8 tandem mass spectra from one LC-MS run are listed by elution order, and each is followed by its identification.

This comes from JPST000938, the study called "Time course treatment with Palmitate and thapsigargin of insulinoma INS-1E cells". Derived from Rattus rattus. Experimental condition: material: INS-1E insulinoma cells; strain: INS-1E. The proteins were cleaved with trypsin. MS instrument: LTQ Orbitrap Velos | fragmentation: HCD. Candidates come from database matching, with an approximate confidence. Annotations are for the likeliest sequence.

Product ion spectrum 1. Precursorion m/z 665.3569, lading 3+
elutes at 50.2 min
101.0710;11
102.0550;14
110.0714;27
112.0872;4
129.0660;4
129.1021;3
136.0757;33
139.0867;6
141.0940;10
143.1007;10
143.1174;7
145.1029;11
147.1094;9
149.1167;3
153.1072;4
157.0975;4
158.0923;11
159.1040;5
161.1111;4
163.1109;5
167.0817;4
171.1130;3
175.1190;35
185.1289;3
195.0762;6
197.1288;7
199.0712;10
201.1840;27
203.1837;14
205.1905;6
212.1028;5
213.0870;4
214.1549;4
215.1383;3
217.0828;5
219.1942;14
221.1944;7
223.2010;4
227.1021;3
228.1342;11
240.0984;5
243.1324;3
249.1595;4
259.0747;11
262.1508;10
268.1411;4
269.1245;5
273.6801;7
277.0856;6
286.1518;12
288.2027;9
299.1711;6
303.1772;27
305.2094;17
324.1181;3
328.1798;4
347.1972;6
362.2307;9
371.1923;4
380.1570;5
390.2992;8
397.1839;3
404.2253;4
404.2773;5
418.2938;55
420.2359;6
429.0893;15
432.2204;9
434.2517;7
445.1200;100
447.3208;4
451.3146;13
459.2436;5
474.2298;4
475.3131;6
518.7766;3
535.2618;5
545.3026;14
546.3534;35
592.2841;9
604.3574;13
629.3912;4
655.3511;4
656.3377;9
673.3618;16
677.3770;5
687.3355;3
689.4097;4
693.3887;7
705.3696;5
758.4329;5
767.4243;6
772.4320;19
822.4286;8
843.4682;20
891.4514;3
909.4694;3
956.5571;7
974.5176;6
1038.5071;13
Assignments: 418.2938 [b1], 546.3534 [b2], 175.1190 [y1], 303.1772 [y2], 843.4682 [y7], 772.4320 [y6], 305.2094 [whole tag], 673.3618 [y5], 545.3026 [y4], 102.0550 [imm E], 1038.5071 [b6], 286.1518 [y2-NH3], 158.0923 [y1-NH3], 101.0710 [imm Q], 432.2204 [y3], 656.3377 [y5-NH3], 390.2992 [a1], 822.4286 [b4], 693.3887 [b3], 956.5571 [y8], 299.1711 [int(AVQ)], 974.5176 [b6-CH4SO], 758.4329 [b4-CH4SO], 371.1923 [int(QLE)], 655.3511 [y5-H2O], 112.0872 [imm R-NH3], 328.1798 [y5-H2O++], 629.3912 [b3-CH4SO], 909.4694 [b5], 891.4514 [b5-H2O]
Peptide call: [+304.2054]-IQM[+15.9949]ESELAVQLEQR
Assignment confidence: 99%
Alternatives: -
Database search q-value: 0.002; Order taken from the database: none

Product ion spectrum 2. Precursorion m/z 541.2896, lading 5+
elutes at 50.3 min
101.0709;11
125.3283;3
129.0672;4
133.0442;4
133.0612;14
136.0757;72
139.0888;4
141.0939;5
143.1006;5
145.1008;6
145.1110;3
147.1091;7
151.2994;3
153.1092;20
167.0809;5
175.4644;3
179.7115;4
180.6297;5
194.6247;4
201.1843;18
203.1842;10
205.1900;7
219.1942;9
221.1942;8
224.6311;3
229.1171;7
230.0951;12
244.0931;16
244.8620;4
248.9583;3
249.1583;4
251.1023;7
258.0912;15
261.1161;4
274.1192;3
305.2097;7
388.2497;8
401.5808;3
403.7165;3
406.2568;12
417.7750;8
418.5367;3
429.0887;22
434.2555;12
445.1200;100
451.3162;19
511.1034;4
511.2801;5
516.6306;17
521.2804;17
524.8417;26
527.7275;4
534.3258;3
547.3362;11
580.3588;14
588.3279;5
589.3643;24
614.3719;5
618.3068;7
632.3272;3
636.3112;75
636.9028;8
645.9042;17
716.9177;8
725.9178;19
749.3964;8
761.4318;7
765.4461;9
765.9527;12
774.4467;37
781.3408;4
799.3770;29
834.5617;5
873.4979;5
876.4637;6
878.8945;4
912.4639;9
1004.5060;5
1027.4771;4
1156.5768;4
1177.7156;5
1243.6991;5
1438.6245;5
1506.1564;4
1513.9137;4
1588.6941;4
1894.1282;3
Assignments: 636.3112 [b3], 136.0757 [imm Y], 774.4467 [y10++], 799.3770 [b4], 524.8417 [y6++], 589.3643 [y7++], 451.3162 [y1], 725.9178 [y9++], 645.9042 [y8++], 521.2804 [b2], 516.6306 [y10+++], 244.0931 [int(DQ)], 258.0912 [int(PC[+57.0215])], 580.3588 [y7-H2O++], 230.0951 [int(PC[+57.0215]-CO)], 765.9527 [y10-H2O++ M+1], 406.2568 [b1], 101.0709 [imm Q], 765.4461 [y10-H2O++], 912.4639 [b5], 716.9177 [y9-H2O++], 636.9028 [y8-H2O++], 417.7750 [y4++], 618.3068 [b3-H2O], 305.2097 [whole tag], 229.1171 [int(LD)], 1177.7156 [y7], 1027.4771 [b6], 133.0442 [imm C(cam)], 274.1192 [int(C[+57.0215]L)]
Peptide call: [+304.2054]-TDDYLDQPC[+57.0215]LETINRIK[+304.2054]
Assignment confidence: 99%
Alternatives: -
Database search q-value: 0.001; Order taken from the database: T12-I13, N14-I16

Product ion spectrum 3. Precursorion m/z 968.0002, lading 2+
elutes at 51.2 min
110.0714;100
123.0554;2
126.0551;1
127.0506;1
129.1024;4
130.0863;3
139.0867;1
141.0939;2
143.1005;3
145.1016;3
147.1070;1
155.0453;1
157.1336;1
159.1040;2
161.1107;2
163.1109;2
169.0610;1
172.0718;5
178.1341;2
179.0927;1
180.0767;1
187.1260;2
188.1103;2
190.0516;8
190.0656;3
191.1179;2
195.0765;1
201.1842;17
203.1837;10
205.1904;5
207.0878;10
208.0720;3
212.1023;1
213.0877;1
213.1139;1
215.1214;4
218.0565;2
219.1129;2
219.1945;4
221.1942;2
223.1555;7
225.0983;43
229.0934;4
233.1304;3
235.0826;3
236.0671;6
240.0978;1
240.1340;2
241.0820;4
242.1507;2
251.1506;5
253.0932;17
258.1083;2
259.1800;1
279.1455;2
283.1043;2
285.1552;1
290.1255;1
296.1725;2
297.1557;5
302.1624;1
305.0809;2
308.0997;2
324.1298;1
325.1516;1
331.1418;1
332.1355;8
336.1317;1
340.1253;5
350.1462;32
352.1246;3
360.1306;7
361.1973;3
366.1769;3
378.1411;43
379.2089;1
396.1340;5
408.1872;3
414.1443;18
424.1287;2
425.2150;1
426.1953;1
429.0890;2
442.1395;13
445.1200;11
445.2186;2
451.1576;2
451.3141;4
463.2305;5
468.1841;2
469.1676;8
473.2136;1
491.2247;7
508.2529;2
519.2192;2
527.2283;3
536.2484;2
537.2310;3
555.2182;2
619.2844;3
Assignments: 110.0714 [imm H], 378.1411 [b3-CH4SO], 414.1443 [a3], 442.1395 [b3], 190.0516 [b1], 491.2247 [b4-CH4SO], 241.0820 [b2-CH4SO], 229.0934 [int(GNG)], 451.3141 [y1], 366.1769 [int(DHL)], 619.2844 [b5-CH4SO], 527.2283 [a4], 424.1287 [b3-H2O], 555.2182 [b4], 508.2529 [int(HLQE)], 305.0809 [b2], 285.1552 [int(NGI)], 379.2089 [int(HLQ)]
Peptide call: [+42.0106]-M[+15.9949]DHLQEGNGIFALK[+304.2054]
Assignment confidence: 90%
Alternatives: -
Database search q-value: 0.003; Order taken from the database: Q5-L13

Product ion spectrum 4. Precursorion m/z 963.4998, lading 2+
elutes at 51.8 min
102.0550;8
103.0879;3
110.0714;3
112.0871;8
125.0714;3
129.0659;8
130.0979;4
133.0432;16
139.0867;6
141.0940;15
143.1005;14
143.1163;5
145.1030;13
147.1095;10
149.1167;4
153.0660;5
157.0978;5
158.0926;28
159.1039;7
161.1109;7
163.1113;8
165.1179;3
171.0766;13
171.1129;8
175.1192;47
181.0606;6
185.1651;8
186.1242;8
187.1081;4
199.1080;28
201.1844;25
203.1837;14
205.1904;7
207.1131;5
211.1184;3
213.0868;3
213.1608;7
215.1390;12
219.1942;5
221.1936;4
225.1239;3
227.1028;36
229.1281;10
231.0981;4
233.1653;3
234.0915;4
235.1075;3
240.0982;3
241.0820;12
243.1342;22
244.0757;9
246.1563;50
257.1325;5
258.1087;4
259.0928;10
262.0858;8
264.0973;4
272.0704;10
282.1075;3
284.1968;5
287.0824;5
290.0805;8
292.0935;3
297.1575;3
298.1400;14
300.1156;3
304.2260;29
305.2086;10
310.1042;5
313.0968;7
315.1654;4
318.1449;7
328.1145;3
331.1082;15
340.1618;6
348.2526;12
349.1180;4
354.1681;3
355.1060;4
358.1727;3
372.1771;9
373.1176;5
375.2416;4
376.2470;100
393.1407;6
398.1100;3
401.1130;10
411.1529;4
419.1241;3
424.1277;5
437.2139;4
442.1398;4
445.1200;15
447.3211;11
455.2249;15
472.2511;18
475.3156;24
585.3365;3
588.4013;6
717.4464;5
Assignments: 376.2470 [b1], 246.1563 [y2], 175.1192 [y1], 158.0926 [y1-NH3], 475.3156 [b2], 472.2511 [y4], 133.0432 [imm C(cam)], 455.2249 [y4-NH3], 331.1082 [int(C[+57.0215]TS-H2O)], 298.1400 [int(PEA)], 348.2526 [a1], 447.3211 [a2], 401.1130 [int(EEC[+57.0215]-H2O)], 305.2086 [whole tag], 229.1281 [y2-NH3], 372.1771 [int(LEE)], 112.0871 [imm R-NH3], 102.0550 [imm E], 588.4013 [b3], 717.4464 [b4], 349.1180 [int(C[+57.0215]TS)], 585.3365 [y5], 419.1241 [int(EEC[+57.0215])], 354.1681 [int(LEE-H2O)], 358.1727 [y3-NH3]
Peptide call: [+304.2054]-AVLEEC[+57.0215]TSFIPEAR
Assignment confidence: 99%
Alternatives: -
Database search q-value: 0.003; Order taken from the database: E5-F9, P11-E12

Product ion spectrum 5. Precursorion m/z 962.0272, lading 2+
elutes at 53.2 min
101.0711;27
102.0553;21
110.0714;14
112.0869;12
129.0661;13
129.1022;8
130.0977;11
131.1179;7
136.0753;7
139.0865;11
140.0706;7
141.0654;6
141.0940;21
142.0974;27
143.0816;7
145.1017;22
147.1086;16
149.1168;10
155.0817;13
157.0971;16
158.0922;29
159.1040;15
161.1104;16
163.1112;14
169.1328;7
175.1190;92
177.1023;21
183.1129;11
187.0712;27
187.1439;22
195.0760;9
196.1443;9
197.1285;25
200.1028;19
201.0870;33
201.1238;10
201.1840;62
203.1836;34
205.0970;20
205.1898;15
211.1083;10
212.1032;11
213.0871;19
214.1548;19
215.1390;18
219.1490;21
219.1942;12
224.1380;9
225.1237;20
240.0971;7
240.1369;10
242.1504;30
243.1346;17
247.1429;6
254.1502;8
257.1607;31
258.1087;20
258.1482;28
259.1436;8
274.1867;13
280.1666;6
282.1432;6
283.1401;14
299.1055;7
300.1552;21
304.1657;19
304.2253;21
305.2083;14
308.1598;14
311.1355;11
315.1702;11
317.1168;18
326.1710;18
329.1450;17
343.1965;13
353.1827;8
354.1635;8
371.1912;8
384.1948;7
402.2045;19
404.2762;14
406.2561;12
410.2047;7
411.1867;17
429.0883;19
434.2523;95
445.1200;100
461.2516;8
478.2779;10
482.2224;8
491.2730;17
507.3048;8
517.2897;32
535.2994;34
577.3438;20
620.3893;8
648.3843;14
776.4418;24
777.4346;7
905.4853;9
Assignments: 434.2523 [b1], 175.1190 [y1], 535.2994 [b2], 517.2897 [b2-H2O], 257.1607 [y2-NH3], 158.0922 [y1-NH3], 101.0711 [imm Q], 776.4418 [b4], 102.0553 [imm E], 300.1552 [int(LEG)], 577.3438 [y5], 258.1087 [int(EGA)], 200.1028 [int(GAA)], 304.1657 [int(VGF)], 329.1450 [int(EGAA)], 305.2083 [whole tag], 648.3843 [b3], 343.1965 [int(TLQ)], 274.1867 [y2], 406.2561 [a1], 112.0869 [imm R-NH3], 478.2779 [y4], 905.4853 [y9], 507.3048 [a2], 371.1912 [int(QLE)], 353.1827 [int(QLE-H2O)], 461.2516 [y4-NH3], 620.3893 [a3], 240.0971 [int(EGA-H2O)], 777.4346 [y7], 282.1432 [int(LEG-H2O)]
Peptide call: [+304.2054]-ETLQLEGAAEVGFVR
Assignment confidence: 99%
Alternatives: -
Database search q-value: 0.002; Order taken from the database: L5-E6, G7-A8, A9-E10, G12-F13

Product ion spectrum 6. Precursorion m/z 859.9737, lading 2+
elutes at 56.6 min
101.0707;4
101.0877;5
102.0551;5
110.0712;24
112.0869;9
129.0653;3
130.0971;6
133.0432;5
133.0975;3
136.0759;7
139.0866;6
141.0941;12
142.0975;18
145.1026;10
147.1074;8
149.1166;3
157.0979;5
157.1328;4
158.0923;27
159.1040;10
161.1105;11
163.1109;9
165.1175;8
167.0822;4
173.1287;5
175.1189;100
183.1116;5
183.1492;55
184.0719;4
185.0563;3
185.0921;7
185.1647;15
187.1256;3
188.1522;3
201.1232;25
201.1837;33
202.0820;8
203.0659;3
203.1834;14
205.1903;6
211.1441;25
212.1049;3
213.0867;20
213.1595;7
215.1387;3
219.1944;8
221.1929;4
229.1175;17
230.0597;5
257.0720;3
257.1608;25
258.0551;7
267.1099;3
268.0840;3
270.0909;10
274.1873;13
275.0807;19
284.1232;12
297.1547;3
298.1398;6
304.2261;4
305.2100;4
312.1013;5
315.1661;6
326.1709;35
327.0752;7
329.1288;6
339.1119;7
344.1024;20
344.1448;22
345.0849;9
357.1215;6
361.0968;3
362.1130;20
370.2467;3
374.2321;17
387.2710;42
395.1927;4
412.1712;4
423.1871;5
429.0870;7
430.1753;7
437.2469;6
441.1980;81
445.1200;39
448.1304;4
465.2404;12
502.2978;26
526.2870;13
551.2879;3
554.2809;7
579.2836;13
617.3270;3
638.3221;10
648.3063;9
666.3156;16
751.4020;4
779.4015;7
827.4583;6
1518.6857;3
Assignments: 175.1189 [y1], 441.1980 [int(PLDD)], 387.2710 [y3], 326.1709 [int(PLD)], 158.0923 [y1-NH3], 502.2978 [y4], 257.1608 [y2-NH3], 344.1448 [int(LDD)], 666.3156 [b3], 274.1873 [y2], 579.2836 [b2], 465.2404 [b1], 638.3221 [a3], 648.3063 [b3-H2O], 112.0869 [imm R-NH3], 779.4015 [b4], 554.2809 [int(PLDDI)], 437.2469 [a1], 827.4583 [y7], 315.1661 [int(NSL)], 133.0432 [imm C(cam)], 305.2100 [whole tag], 751.4020 [a4], 370.2467 [y3-NH3], 297.1547 [int(NSL-H2O)], 551.2879 [a2], 617.3270 [y5]
Peptide call: [+304.2054]-C[+57.0215]NSLLPLDDIVR
Assignment confidence: 99%
Alternatives: -
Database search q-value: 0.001; Order taken from the database: P6-L7

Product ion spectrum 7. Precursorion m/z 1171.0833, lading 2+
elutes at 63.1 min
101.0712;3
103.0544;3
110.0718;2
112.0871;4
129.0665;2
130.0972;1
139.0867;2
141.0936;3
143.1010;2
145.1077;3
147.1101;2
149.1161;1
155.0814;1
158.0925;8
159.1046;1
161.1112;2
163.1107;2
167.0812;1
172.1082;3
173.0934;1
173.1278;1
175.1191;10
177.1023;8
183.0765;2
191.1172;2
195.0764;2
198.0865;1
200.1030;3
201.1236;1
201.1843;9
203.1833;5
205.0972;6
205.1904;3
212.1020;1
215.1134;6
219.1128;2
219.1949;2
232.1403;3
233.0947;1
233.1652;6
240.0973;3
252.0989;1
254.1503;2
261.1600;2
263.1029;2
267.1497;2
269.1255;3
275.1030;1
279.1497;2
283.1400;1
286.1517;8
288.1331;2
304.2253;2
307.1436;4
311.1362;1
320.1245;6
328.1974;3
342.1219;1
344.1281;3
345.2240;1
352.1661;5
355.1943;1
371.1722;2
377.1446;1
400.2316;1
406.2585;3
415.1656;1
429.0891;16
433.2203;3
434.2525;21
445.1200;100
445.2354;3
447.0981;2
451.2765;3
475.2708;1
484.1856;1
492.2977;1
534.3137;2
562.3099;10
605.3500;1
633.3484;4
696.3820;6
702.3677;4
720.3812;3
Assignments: 434.2525 [b1], 175.1191 [y1], 562.3099 [b2], 158.0925 [y1-NH3], 320.1245 [int(GFD)], 696.3820 [y6], 215.1134 [y2-NH3], 352.1661 [int(GFF)], 633.3484 [b3], 112.0871 [imm R-NH3], 702.3677 [b4-H2O], 406.2585 [a1], 101.0712 [imm Q], 232.1403 [y2], 720.3812 [b4], 328.1974 [y3-NH3], 534.3137 [a2], 605.3500 [a3], 475.2708 [y4-NH3], 345.2240 [y3], 492.2977 [y4], 377.1446 [int(GFDG)]
Peptide call: [+304.2054]-EQASLFAQM[+15.9949]GFDGFFLGR
Assignment confidence: 99%
Alternatives: -
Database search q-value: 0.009; Order taken from the database: L5-D12, G13-F14

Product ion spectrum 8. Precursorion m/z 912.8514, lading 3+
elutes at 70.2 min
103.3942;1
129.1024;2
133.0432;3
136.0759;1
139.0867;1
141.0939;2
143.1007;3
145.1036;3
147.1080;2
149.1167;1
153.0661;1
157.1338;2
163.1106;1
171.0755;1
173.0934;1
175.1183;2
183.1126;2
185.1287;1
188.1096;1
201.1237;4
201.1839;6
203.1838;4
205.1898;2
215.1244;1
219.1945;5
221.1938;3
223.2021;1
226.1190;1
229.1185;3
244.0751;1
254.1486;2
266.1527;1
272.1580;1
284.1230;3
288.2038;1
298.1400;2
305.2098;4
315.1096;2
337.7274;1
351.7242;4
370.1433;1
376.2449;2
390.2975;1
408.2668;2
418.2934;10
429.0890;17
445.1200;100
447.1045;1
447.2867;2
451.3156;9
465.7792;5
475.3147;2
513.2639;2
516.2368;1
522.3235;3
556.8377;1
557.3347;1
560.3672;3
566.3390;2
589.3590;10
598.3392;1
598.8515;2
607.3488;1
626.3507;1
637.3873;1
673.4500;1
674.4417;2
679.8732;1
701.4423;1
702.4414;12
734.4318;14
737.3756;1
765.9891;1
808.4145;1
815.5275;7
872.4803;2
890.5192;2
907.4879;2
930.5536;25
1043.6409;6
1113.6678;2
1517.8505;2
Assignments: 930.5536 [b6], 734.4318 [y4], 702.4414 [b4], 589.3590 [b3], 418.2934 [b1], 451.3156 [y1], 815.5275 [b5], 1043.6409 [b7], 305.2098 [whole tag], 133.0432 [imm C(cam)], 284.1230 [int(PAD)], 566.3390 [y2], 674.4417 [a4], 254.1486 [int(GVP)], 475.3147 [b2], 890.5192 [y6], 272.1580 [int(ALS)], 637.3873 [y3], 390.2975 [a1]
Peptide call: [+304.2054]-IGNILDLC[+57.0215]TALSALSGVPADK[+304.2054]
Assignment confidence: 99%
Alternatives: -
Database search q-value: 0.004; Order taken from the database: C8-S15, G16-V17